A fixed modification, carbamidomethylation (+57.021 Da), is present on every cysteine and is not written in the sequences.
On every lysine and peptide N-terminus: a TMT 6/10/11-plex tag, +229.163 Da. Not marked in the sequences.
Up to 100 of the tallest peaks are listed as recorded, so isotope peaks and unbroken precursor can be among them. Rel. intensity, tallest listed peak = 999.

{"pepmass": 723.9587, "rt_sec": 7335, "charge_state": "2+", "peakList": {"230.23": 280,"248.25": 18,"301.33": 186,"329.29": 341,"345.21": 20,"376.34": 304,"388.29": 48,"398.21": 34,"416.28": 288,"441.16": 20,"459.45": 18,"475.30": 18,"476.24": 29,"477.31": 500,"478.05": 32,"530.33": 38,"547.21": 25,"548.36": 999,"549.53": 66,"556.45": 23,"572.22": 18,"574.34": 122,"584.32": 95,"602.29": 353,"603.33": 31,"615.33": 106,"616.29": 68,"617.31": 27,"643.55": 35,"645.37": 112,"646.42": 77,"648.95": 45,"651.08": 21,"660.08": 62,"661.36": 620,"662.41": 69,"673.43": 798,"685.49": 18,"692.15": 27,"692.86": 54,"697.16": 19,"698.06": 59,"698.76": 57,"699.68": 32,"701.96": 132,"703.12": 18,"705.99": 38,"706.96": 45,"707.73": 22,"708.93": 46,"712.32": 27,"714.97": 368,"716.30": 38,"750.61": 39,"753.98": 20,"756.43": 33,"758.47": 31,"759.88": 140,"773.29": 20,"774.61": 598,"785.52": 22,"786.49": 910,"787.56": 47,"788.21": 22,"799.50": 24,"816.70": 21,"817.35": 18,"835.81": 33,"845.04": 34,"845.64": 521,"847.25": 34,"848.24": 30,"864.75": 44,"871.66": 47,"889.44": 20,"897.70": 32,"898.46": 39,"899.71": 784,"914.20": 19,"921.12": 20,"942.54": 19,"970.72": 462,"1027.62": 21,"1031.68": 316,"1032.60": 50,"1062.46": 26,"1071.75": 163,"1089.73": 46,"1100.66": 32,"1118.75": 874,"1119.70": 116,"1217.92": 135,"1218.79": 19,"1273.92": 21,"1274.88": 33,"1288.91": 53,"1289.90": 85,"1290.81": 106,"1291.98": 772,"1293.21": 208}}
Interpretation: VSWALIATK
Conf.: 99%
Calculated monoisotopic mass: 1445.9012 Da
Error: +1.2 ppm
Share of listed intensity explained: 73%
Bonds covered: 8 of 8
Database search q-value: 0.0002
From protein: 26S proteasome non-ATPase regulatory subunit 13 A (PAPYR_327, A0ABQ8UW10)
Marked peaks: y3 at 548.36 | b5 at 786.49 | y8 at 1118.75 | b4 at 673.43 | b6 at 899.71 | y4 at 661.36 | y5 at 774.61 | y6 at 845.64 | y2 at 477.31 | b7 at 970.72 | parent-18^2 at 714.97 | b3 at 602.29 | b1 at 329.29 | y7 at 1031.68 | y1 at 376.34 | b2 at 416.28 | a1 at 301.33 | b8 at 1071.75 | a3 at 574.34 | y8 iso1 at 1119.70 | a4 at 645.37 | b3-18 at 584.32 | y4 iso1 at 662.41 | y3 iso1 at 549.53 | y7 iso1 at 1032.60 | a2 at 388.29 | b5 iso1 at 787.56 | y3-18 at 530.33 | y4-18 at 643.55 | b2-18 at 398.21 | y8-18 at 1100.66 | b3 iso1 at 603.33

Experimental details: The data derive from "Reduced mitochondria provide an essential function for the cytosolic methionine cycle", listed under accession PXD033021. Taxonomy: Paratrimastix pyriformis. Experimental condition: material: cells; tmt channels: differential centrifugation subcellular fractions (LOPIT). The proteins underwent trypsin digestion. The spectra come from Orbitrap Fusion, and fragmentation was by CID. The fragment scans are low resolution (about ±0.5 m/z).